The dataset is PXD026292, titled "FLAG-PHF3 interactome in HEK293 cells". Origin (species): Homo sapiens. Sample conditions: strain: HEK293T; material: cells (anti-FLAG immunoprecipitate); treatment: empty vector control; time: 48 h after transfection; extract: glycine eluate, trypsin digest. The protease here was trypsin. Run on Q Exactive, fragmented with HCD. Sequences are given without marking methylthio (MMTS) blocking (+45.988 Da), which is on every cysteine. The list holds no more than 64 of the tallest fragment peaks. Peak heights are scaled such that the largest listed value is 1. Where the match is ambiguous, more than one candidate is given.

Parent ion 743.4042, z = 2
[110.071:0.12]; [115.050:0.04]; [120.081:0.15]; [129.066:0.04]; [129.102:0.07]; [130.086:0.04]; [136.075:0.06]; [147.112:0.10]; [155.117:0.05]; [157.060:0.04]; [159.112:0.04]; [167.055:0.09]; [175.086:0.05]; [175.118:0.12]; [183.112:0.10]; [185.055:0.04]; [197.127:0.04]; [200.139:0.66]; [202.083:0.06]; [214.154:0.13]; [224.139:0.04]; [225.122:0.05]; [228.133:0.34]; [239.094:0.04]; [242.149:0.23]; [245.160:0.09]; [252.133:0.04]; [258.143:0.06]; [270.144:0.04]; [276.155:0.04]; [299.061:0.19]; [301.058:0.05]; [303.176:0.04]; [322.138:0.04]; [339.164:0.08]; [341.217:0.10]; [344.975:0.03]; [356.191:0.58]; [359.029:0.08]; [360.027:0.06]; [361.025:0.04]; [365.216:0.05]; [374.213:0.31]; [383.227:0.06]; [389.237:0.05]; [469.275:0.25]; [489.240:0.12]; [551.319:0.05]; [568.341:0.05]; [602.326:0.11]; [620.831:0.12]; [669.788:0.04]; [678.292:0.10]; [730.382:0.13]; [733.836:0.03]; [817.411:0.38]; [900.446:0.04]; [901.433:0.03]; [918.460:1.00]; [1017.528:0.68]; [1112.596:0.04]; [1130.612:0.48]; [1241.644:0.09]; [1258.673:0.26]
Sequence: NIQLVTSQIDAQR
Assignment confidence: confident
Monoisotopic mass: 1484.7947 Da; Precursor error: -0.6 ppm; Explained intensity: 73%; Backbone bonds with an ion: 11 of 12; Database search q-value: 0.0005; Protein: THO complex subunit 4 (ALYREF, Q86V81); Residues: 177-189; Organism: Homo sapiens; Neutral mass: 1484.794 Da; Order taken from the database: N1-I2
Matched peaks: y1 at 175.12, a2 at 200.14, internal IQ-CO at 214.15, b2 at 228.13, internal IQ at 242.15, y2 at 303.18, b3-NH3 at 339.16, internal QLV at 341.22, b3 at 356.19, y3 at 374.21, b4 at 469.28, y4 at 489.24, b5-NH3 at 551.32, b5 at 568.34, y5 at 602.33, y11-H2O++ at 620.83, y6 at 730.38, y7 at 817.41, y8-H2O at 900.45, y8-NH3 at 901.43, y8 at 918.46, y9 at 1017.53, b10 at 1112.60, y10 at 1130.61, y11-NH3 at 1241.64, y11 at 1258.67